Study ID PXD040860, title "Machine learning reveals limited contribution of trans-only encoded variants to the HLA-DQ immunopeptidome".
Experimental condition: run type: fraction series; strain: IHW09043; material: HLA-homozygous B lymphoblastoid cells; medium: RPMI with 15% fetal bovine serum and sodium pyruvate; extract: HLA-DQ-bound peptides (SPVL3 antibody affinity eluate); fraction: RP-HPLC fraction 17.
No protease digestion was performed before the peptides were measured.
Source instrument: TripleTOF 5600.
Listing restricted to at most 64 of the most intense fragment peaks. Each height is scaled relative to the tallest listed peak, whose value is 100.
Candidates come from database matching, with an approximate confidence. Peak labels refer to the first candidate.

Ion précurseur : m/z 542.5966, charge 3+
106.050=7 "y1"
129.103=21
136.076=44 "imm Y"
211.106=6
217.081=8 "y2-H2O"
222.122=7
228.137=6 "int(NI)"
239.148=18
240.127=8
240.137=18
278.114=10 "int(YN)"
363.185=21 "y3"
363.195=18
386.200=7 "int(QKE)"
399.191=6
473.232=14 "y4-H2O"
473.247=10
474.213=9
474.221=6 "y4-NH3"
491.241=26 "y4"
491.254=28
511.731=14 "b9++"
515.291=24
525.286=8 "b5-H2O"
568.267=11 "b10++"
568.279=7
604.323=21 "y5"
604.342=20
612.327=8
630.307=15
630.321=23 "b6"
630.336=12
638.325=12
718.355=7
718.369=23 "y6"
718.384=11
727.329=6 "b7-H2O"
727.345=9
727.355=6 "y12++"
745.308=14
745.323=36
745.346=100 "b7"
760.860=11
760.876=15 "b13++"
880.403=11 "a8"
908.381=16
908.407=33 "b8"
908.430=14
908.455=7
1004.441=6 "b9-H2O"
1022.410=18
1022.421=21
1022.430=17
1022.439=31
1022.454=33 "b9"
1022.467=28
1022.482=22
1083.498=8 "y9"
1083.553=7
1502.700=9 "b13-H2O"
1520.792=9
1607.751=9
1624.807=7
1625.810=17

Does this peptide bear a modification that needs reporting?
No, there is none to report.

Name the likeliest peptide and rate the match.
DGRTLSDYNIQKES - high, 99%

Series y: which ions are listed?
y1, y3, y4, y5, y6, y9 and y12.

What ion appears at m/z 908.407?
Peak at m/z 908.407, assigned b8: the first 8 residues (DGRTLSDY), charge 1+.

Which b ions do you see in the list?
b6, b7, b8, b9, b10 and b13.